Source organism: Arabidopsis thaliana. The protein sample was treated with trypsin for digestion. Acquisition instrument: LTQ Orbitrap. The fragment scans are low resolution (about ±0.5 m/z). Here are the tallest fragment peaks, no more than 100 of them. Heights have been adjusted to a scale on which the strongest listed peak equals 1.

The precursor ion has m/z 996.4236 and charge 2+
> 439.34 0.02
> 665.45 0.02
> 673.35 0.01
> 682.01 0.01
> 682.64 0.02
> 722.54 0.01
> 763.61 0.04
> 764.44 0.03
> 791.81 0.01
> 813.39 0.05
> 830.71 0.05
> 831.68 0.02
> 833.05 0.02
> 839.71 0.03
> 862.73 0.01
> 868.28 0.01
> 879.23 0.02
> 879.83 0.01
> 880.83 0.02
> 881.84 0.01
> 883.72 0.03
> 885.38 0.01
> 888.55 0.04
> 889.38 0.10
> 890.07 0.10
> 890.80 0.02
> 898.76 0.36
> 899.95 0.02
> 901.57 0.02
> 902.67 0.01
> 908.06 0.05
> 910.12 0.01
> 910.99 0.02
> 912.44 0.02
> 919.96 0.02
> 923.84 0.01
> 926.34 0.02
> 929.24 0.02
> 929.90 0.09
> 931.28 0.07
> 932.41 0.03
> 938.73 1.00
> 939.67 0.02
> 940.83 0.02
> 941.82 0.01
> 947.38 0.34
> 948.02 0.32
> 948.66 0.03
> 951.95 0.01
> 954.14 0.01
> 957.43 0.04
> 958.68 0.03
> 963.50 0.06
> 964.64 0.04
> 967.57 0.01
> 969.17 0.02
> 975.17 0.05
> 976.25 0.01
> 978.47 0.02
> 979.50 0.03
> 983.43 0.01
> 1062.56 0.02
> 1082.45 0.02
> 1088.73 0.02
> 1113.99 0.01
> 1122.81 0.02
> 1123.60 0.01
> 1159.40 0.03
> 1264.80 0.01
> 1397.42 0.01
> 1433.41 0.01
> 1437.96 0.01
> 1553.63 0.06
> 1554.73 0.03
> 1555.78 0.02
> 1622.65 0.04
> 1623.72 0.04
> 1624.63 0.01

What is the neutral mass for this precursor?
1990.833 Da, found by subtracting 1.00728 from the m/z and multiplying the difference by 2.

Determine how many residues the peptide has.
18 residues.

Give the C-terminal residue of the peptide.
The residue is arginine (R).

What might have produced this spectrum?
TDSEVTSLAASS(ph)PARS(ph)PR (95%)

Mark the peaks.
665.45 = y6-H3PO4, 888.55 = y16²⁺, 929.90 = y7, 947.38 = prec-H3PO4²⁺, 957.43 = b10-H2O, 975.17 = b10, 976.25 = b10 M+1, 1062.56 = b11, 1159.40 = y10, 1553.63 = b15, 1554.73 = b15 M+1, 1622.65 = b16-H3PO4, 1623.72 = b16-H3PO4 M+1

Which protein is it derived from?
Late embryogenesis abundant protein LEA-2 subgroup domain-containing protein (C24_LOCUS3711, A0A5S9WPI9), residues 5 to 22 (not unique: other genes encoding it, 2).

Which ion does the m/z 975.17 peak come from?
m/z 975.17 is due to b10, that is, the first 10 residues (TDSEVTSLAA), charge 1+.

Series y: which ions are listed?
y7, y10 and y16.